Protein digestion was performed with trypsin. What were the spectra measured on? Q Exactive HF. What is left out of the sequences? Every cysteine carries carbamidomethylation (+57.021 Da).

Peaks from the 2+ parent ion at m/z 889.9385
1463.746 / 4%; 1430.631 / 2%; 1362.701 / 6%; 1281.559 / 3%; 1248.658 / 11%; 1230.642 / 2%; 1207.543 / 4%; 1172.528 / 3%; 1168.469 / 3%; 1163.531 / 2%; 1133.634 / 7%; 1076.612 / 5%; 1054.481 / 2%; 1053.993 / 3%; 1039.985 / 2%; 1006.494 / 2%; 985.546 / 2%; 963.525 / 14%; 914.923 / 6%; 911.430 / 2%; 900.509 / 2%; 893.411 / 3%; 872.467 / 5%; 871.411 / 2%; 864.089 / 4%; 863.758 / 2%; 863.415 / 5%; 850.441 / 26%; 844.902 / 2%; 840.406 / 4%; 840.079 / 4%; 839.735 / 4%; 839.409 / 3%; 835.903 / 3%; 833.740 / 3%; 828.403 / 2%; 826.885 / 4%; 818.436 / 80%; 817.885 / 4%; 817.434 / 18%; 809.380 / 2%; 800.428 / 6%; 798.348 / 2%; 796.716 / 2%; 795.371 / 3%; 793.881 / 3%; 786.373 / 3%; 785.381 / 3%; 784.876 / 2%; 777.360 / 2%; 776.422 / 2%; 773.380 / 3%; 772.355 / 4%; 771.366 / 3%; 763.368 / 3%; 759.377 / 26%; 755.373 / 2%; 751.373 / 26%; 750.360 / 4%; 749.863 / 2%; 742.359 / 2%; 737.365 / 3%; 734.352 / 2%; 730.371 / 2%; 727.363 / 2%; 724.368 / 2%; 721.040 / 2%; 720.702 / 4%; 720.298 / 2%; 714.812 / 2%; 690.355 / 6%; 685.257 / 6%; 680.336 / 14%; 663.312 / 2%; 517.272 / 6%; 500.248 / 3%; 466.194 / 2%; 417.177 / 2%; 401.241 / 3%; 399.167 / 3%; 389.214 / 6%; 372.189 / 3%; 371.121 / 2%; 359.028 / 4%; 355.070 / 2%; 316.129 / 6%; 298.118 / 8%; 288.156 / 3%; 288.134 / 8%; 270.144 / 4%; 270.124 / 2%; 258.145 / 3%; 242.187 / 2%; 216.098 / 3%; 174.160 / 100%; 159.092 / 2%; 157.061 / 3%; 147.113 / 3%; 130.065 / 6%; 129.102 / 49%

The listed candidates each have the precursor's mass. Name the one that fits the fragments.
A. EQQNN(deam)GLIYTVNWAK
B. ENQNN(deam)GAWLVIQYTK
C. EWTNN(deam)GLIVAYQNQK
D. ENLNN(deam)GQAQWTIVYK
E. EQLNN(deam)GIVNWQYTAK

C, peptide EWTNN(deam)GLIVAYQNQK.

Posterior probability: 98%
Peak annotations:
* 129.102 = y1-H2O
* 751.373 = y6
* 850.441 = y7
* 680.336 = y5
* 963.525 = y8
* 1248.658 = y11
* 298.118 = b2-H2O
* 288.134 = a2
* 1133.634 = y10
* 389.214 = y3
* 316.129 = b2
* 685.257 = b6-H2O
* 517.272 = y4
* 1362.701 = y12
* 1076.612 = y9
* 1463.746 = y13
* 500.248 = y4-NH3
* 147.113 = y1
* 372.189 = y3-NH3
* 399.167 = b3-H2O
* 258.145 = y2-NH3
* 798.348 = b7-H2O
* 734.352 = y6-NH3
* 911.430 = b8-H2O
* 159.092 = imm. W
* 417.177 = b3
* 663.312 = y5-NH3